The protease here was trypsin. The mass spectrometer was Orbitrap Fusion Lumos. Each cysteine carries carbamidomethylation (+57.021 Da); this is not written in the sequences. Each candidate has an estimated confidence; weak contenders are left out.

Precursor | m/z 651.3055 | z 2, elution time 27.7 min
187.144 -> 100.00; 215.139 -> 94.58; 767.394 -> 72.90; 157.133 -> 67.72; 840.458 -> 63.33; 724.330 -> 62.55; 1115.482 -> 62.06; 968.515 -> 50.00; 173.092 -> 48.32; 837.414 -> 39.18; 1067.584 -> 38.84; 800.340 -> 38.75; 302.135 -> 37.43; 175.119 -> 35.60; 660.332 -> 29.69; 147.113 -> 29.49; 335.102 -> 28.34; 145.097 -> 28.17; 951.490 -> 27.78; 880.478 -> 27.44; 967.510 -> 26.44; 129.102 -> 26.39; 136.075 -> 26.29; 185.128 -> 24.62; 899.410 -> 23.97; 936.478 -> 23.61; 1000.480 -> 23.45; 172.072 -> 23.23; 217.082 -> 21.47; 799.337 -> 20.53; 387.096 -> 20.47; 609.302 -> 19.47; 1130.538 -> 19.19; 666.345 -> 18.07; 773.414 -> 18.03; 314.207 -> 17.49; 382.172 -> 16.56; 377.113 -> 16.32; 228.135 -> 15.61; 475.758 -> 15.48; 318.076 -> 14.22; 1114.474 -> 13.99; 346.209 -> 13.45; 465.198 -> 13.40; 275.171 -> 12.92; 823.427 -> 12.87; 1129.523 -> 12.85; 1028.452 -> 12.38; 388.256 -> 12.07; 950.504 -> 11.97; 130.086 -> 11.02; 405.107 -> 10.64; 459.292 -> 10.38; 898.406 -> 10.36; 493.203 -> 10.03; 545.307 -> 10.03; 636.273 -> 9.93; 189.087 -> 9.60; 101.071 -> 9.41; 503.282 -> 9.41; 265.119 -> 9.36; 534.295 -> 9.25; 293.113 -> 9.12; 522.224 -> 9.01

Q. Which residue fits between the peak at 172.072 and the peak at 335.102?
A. The interval measures 163.030 and matches methionine (M) with dioxidation, residue mass 163.030.

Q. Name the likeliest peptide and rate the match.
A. {"GNM(+31.99)SLTYDAAVK": 0.90}

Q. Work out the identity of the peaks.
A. 147.113 [y1], 388.256 [y4], 503.282 [y5], 666.345 [y6], 767.394 [y7], 880.478 [y8], 967.510 [y9], 1130.538 [y10], 172.072 [b2], 335.102 [b3], 799.337 [b7], 129.102 [y1-H2O], 130.086 [y1-NH3], 318.076 [b3-NH3], 405.107 [b4-NH3], 465.198 [internal M(+31.99)SLT], 136.075 [Y immonium]

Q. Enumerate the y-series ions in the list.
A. y1, y4, y5, y6, y7, y8, y9 and y10.